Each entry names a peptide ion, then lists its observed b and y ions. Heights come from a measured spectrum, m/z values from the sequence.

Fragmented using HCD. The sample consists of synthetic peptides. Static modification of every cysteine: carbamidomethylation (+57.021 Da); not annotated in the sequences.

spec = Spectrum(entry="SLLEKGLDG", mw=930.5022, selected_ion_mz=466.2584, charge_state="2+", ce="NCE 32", mass=np.array([191.066, 201.123, 304.150, 314.207, 361.172, 366.200, 371.229, 422.742, 443.250, 489.267, 618.309, 628.366, 731.393, 741.451, 844.477, 856.477]), ab=np.array([18, 58, 2, 5, 2, 6, 9, 1, 2, 66, 48, 5, 100, 3, 2, 2]), assignment=["y2", "b2", "y3", "b3", "y4", "y7^2+", "b7^2+", "y8^2+", "b4", "y5", "y6", "b6", "y7", "b7", "y8", "b8"])

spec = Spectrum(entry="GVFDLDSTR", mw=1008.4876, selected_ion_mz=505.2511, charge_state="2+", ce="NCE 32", mass=np.array([157.097, 175.119, 276.167, 296.158, 304.166, 363.199, 419.193, 427.206, 478.226, 591.310, 706.337, 835.383, 853.405]), ab=np.array([35, 10, 5, 2, 4, 53, 4, 4, 60, 100, 90, 3, 87]), assignment=["b2", "y1", "y2", "y5^2+", "b3", "y3", "b4", "y7^2+", "y4", "y5", "y6", "b8", "y7"])

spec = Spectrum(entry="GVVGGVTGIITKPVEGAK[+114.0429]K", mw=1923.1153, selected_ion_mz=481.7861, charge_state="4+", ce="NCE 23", mass=np.array([157.097, 256.166, 259.158, 313.187, 370.208, 389.251, 395.571, 421.740, 433.266, 452.273, 460.288, 469.277, 485.788, 485.956, 517.309, 518.979, 536.311, 537.986, 556.993, 590.016, 590.358, 592.854, 593.344, 627.346, 646.352, 649.396, 677.906, 728.430, 740.430, 745.420, 777.964, 806.475, 834.986, 842.473]), ab=np.array([52, 21, 1, 17, 3, 1, 5, 13, 3, 2, 1, 2, 12, 22, 9, 8, 30, 11, 29, 81, 75, 97, 52, 4, 6, 27, 87, 100, 2, 1, 13, 14, 27, 15]), assignment=["b2", "b3", "y4^2+", "b4", "b5", "y2", "y10^3+", "y7^2+", "y11^3+", "y12^3+", "y3", "b6", "y8^2+", "y13^3+", "y4", "y14^3+", "y9^2+", "y15^3+", "y16^3+", "y17^3+", "b13^2+", "y10^2+", "b18^3+", "b8", "y5", "y11^2+", "y12^2+", "y13^2+", "b9", "y6", "y14^2+", "y15^2+", "y16^2+", "y7"])

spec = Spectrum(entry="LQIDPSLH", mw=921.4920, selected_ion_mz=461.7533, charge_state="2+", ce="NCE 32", mass=np.array([156.077, 227.126, 242.150, 269.161, 284.640, 355.234, 356.193, 453.246, 470.261, 568.273, 681.357, 809.415]), ab=np.array([65, 4, 48, 18, 4, 1, 10, 100, 2, 20, 26, 2]), assignment=["y1", "y4^2+", "b2", "y2", "y5^2+", "b3", "y3", "y4", "b4", "y5", "y6", "y7"])

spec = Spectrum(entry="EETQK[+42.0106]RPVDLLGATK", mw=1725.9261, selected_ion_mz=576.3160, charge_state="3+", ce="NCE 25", mass=np.array([147.113, 248.160, 259.092, 360.140, 376.219, 407.706, 457.271, 489.303, 535.322, 602.387, 620.375, 684.404, 717.414, 734.928, 799.449, 816.483, 913.535]), ab=np.array([3, 4, 9, 1, 15, 3, 13, 13, 96, 9, 100, 47, 32, 99, 7, 4, 26]), assignment=["y1", "y2", "b2", "b3", "y4", "b6^2+", "y9^2+", "y5", "y10^2+", "y6", "y11^2+", "y12^2+", "y7", "y13^2+", "y14^2+", "y8", "y9"])

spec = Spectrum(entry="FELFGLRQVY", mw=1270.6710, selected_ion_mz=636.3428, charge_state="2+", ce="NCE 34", mass=np.array([182.081, 277.118, 281.150, 390.202, 565.309, 678.393, 735.415, 863.477, 882.483, 991.536, 995.567, 1090.604, 1124.610]), ab=np.array([10, 100, 2, 16, 8, 6, 48, 4, 49, 6, 39, 2, 5]), assignment=["y1", "b2", "y2", "b3", "y4", "y5", "y6", "b7", "y7", "b8", "y8", "b9", "y9"])

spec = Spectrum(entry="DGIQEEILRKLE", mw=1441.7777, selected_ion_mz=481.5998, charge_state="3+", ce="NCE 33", mass=np.array([148.060, 173.056, 261.145, 286.140, 329.716, 386.258, 389.239, 450.779, 515.301, 545.341, 579.330, 635.872, 658.425, 664.383, 771.509, 900.551, 1029.594]), ab=np.array([24, 24, 21, 9, 6, 24, 9, 24, 71, 26, 100, 18, 41, 41, 26, 35, 21]), assignment=["y1", "b2", "y2", "b3", "y5^2+", "y6^2+", "y3", "y7^2+", "y8^2+", "y4", "y9^2+", "y10^2+", "y5", "y11^2+", "y6", "y7", "y8"])

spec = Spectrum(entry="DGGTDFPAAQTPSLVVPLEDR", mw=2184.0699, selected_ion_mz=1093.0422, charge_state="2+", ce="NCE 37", mass=np.array([173.056, 175.119, 230.077, 290.146, 331.125, 419.188, 446.152, 593.220, 629.325, 690.273, 728.394, 827.462, 832.347, 940.546, 1027.578, 1124.631, 1225.679, 1353.737, 1424.774, 1495.812, 1592.864]), ab=np.array([5, 43, 9, 26, 9, 5, 11, 5, 100, 2, 31, 15, 3, 4, 5, 94, 31, 17, 15, 10, 35]), assignment=["b2", "y1", "b3", "y2", "b4", "y3", "b5", "b6", "y5", "b7", "y6", "y7", "b9", "y8", "y9", "y10", "y11", "y12", "y13", "y14", "y15"])

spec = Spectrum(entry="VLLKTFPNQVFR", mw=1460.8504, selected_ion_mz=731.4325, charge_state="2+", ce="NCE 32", mass=np.array([175.119, 213.160, 322.187, 326.244, 380.709, 421.256, 454.243, 454.339, 549.314, 555.386, 568.814, 625.356, 663.357, 681.898, 702.455, 760.410, 907.478, 1008.526, 1136.621, 1249.705]), ab=np.array([19, 55, 4, 9, 2, 2, 2, 4, 2, 12, 23, 15, 4, 5, 3, 74, 43, 100, 32, 19]), assignment=["y1", "b2", "y2", "b3", "y6^2+", "y3", "y7^2+", "b4", "y4", "b5", "y9^2+", "y10^2+", "y5", "y11^2+", "b6", "y6", "y7", "y8", "y9", "y10"])

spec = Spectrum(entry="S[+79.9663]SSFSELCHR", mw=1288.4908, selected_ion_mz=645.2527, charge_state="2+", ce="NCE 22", mass=np.array([175.119, 255.038, 312.178, 342.070, 472.209, 474.721, 518.237, 561.753, 585.293, 714.335, 801.367, 948.436, 1035.468, 1115.386]), ab=np.array([21, 9, 26, 17, 41, 43, 65, 70, 48, 39, 100, 51, 7, 9]), assignment=["y1", "b2", "y2", "b3", "y3", "y7^2+", "y8^2+", "y9^2+", "y4", "y5", "y6", "y7", "y8", "b9"])

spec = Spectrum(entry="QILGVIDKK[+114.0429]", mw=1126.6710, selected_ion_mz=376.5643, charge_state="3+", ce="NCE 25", mass=np.array([242.150, 252.642, 261.156, 309.184, 355.234, 358.719, 387.229, 389.251, 412.255, 434.269, 443.771, 504.278, 511.324, 617.362, 716.430, 773.452, 867.530]), ab=np.array([14, 2, 18, 26, 2, 25, 9, 17, 13, 3, 10, 77, 12, 100, 30, 39, 2]), assignment=["b2", "y3^2+", "y1", "y4^2+", "b3", "y5^2+", "y6^2+", "y2", "b4", "b8^2+", "y7^2+", "y3", "b5", "y4", "y5", "y6", "b8"])

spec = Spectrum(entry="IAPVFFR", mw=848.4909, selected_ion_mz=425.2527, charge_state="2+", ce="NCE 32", mass=np.array([175.119, 185.128, 322.187, 333.192, 469.256, 568.324, 665.377, 736.414]), ab=np.array([16, 17, 8, 52, 100, 64, 82, 12]), assignment=["y1", "b2", "y2", "y5^2+", "y3", "y4", "y5", "y6"])

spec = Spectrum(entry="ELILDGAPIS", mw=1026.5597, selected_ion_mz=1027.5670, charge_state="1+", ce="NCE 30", mass=np.array([219.134, 243.134, 316.187, 356.218, 387.224, 469.302, 584.329, 641.350, 672.356, 712.388, 809.440]), ab=np.array([5, 57, 100, 42, 10, 5, 4, 10, 4, 13, 4]), assignment=["y2", "b2", "y3", "b3", "y4", "b4", "b5", "b6", "y7", "b7", "b8"])

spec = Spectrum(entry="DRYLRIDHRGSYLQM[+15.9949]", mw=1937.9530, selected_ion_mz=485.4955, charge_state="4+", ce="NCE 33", mass=np.array([166.053, 272.135, 294.112, 352.696, 409.238, 457.241, 466.751, 502.261, 511.595, 535.281, 549.290, 591.976, 752.888, 766.889, 823.432]), ab=np.array([51, 2, 2, 4, 11, 14, 100, 63, 97, 2, 82, 57, 2, 7, 4]), assignment=["y1", "b2", "y2", "b5^2+", "b6^2+", "b11^3+", "b7^2+", "y12^3+", "b12^3+", "b8^2+", "b13^3+", "b14^3+", "y12^2+", "b12^2+", "b13^2+"])